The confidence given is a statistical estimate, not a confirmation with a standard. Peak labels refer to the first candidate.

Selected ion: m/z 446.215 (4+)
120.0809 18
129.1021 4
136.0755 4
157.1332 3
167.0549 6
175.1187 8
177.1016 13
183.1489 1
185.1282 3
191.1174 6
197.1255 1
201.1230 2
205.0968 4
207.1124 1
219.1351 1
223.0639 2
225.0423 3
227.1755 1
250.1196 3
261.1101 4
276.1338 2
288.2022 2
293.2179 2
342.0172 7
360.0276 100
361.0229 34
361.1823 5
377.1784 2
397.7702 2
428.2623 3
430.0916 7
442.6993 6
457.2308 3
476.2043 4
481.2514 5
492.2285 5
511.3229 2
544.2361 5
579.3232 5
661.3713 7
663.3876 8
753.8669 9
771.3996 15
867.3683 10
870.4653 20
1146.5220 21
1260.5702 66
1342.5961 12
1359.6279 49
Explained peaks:
  175.1187 y1 +R
  361.1823 y3 +AD
  476.2043 y4 +D
  442.6993 y7^2 +HRD
  492.2285 y8^2 +V
  1146.5220 y9 +Y
  1260.5702 y10 +N
  1359.6279 y11 +V
  753.8669 y12^2 +F
  205.0968 b2 +GF
  276.1338 b3 +A
  867.3683 y7-17
  1342.5961 y11-17
  177.1016 a2
  377.1784 internal VNY
  120.0809 immonium F
  136.0755 immonium Y
Ranked matches:
1. GFAFVNYVHRDDADR (firm)
Modifications: none
Elemental formula: C79H112N24O24
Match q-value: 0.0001
Protein: Eukaryotic translation initiation factor 3 subunit G (CHLRE_06g269450v5, A0A2K3DN75)
Protein positions: 243-257
Species: Chlamydomonas reinhardtii
Order taken from the database: G1-F2, H9-D11, A13-D14

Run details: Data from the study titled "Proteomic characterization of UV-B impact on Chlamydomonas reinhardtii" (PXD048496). The sample comes from Chlamydomonas reinhardtii. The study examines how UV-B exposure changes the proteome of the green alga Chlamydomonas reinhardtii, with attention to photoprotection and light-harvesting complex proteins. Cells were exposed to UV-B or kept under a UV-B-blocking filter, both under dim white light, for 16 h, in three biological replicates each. Experimental condition: material: cells, membrane-enriched pellet; treatment: UV-B; time: 16 h; medium: High Salt Medium. The sample was digested using trypsin. Measurements were performed with Q Exactive HF as the instrument.